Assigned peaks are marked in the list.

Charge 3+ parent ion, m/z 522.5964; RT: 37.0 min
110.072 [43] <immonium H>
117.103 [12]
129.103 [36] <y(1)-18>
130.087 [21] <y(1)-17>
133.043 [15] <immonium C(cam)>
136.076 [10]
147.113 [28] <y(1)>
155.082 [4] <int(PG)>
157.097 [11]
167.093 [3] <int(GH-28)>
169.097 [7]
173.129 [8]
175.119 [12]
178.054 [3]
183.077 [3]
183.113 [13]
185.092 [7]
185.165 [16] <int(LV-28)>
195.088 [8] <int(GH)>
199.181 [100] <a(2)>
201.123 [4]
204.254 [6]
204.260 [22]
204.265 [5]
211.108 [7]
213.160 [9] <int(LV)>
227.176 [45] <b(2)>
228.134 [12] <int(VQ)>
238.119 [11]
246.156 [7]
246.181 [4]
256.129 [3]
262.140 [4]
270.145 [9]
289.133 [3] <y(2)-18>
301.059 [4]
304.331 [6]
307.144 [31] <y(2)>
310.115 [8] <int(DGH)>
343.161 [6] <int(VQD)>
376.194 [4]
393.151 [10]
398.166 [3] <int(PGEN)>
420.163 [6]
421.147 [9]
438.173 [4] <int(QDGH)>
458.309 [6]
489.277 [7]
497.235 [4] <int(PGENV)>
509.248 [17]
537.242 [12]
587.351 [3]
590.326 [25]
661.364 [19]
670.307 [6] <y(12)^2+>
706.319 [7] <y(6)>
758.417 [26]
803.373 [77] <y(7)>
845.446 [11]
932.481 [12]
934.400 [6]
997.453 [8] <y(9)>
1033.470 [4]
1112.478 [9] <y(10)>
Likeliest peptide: ILVQDGHPGENVC[Carbamidomethyl]K
Confidence in the match: firm, 99%
Calculated monoisotopic mass: 1564.7668 Da; Error: +0.4 ppm; Matched intensity: 59%; Residues the ladder does not order: V3-Q4, G6-H7, G9-V12

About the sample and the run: Proteins were proteolysed with trypsin. MS instrument: Q Exactive.